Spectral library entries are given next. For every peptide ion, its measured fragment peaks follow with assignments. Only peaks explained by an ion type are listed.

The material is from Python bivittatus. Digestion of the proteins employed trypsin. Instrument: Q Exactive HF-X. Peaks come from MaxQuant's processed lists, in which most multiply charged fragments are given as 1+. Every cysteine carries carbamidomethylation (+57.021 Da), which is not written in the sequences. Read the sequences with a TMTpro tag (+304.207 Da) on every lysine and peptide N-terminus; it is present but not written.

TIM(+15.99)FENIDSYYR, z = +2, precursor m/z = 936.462
120.0810=0.133(F immonium) 136.0756=0.150(Y immonium) 175.1189=0.256(y1) 305.2142=0.192(intact tag) 321.1562=0.142(y2-17) 378.2675=0.059(a1) 406.2618=0.279(b1) 491.3510=0.243(a2) 501.2456=0.039(y3) 519.3459=0.169(b2)
571.2518=0.050(y4-17) 588.2777=1.000(y4) 602.3833=0.076(b3-64) 666.3817=0.065(b3) 703.3052=0.064(y5) 749.4520=0.051(b4-64) 816.3874=0.043(y6) 878.4953=0.091(b5-64) 930.4314=0.178(y7) 992.5384=0.084(b6-64)
1056.5353=0.037(b6) 1059.4724=0.063(y8) 1189.5216=0.043(y9-17) 1206.5437=0.129(y9) 1220.6458=0.155(b8-64) 1284.6432=0.047(b8) 1289.5773=0.183(y10-64) 1402.6638=0.192(y11-64) 1871.9147=0.466(precursor)
Probability correct: 0.99

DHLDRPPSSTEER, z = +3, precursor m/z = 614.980
110.0717=0.206(H immonium) 112.0873=0.129(R-17 immonium) 157.1083=0.061(y1-18) 158.0923=0.096(y1-17) 175.1191=0.476(y1) 251.1500=0.036(internal HL) 279.1537=0.074(b2^2) 304.1616=0.485(y2) 305.2151=0.051(intact tag) 335.6959=0.032(b3^2)
393.2083=0.034(b4^2) 420.2415=0.216(b1) 451.7138=0.095(y8^2) 462.7466=0.040(b5-17^2) 522.2794=0.090(internal HLDR) 529.7651=0.246(y9^2) 557.3001=0.091(b2) 587.2787=0.039(y10^2) 608.9762=0.042(precursor-18^3) 670.3823=0.032(b3)
703.8361=0.061(y12-17^2) 708.3150=0.052(y6) 785.4102=0.071(b4) 805.3695=0.056(y7) 884.4101=0.076(y8-18) 885.3947=0.041(y8-17) 902.4209=0.552(y8) 941.5107=0.109(b5) 1156.5205=0.058(y10-17) 1269.6019=0.036(y11-17)
1423.6913=0.937(y12) 1539.7690=0.147(b11) 1842.9246=1.000(precursor)
Probability correct: 0.99

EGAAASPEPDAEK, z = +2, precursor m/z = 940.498
305.2141=0.414(intact tag) 406.2619=0.399(a1) 434.2568=0.383(b1) 451.3197=0.975(y1) 491.2792=0.131(b2) 534.3203=0.129(a3) 562.3157=0.412(b3) 580.3620=0.177(y2) 633.3539=0.608(b4) 651.3995=0.590(y3)
704.3893=0.678(b5) 773.4114=0.122(b6-18) 791.4216=0.750(b6) 863.4792=1.000(y5) 1017.5182=0.372(b8) 1089.5750=0.819(y7) 1176.6072=0.334(y8) 1229.5952=0.225(b10) 1247.6418=0.153(y9) 1318.6812=0.118(y10)
Probability correct: 0.99